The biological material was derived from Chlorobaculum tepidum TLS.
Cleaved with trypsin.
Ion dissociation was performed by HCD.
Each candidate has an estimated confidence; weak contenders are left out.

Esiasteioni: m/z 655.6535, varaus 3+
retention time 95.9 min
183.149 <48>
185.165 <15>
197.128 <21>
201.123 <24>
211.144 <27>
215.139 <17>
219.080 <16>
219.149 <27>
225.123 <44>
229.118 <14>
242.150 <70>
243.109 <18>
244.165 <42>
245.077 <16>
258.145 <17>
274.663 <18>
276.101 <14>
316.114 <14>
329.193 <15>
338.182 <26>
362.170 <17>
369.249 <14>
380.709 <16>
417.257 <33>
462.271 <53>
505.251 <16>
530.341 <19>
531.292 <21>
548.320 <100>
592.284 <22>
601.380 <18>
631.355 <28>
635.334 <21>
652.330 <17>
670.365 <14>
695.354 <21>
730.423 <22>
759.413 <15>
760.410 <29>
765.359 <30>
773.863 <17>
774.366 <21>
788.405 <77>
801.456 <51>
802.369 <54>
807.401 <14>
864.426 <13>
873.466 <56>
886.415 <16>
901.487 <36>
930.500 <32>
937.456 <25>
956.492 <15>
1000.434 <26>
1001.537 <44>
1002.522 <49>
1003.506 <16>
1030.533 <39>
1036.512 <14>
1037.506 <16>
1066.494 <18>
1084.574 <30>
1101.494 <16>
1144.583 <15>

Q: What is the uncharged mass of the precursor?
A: (m/z − 1.00728) × 3 = 1963.939 Da.

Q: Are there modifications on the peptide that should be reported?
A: Yes. Mods: oxidation on M7 and oxidation on M8.

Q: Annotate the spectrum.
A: y3 at 417.257, y4 at 530.341, y5 at 601.380, y6 at 730.423, y7 at 801.456, y8 at 930.500, y9 at 1001.537, b2 at 242.150, y10-CH4SO at 1084.574, b2-NH3 at 225.123, b6-H2O at 652.330, int. DEA at 316.114

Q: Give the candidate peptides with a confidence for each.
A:
1. LQIDEAM[Oxidation]M[Oxidation]AEAEALKNR: confident, 99%
Probable second peptide in the scan: SGYQRPVIEGGQM[Oxidation]PIYR [z=3] - y2 at 338.182, y4 at 548.320, b5 at 592.284, y5 at 695.354, b7 at 788.405, b8 at 901.487, y8 at 937.456, b9 at 1030.533, y9 at 1066.494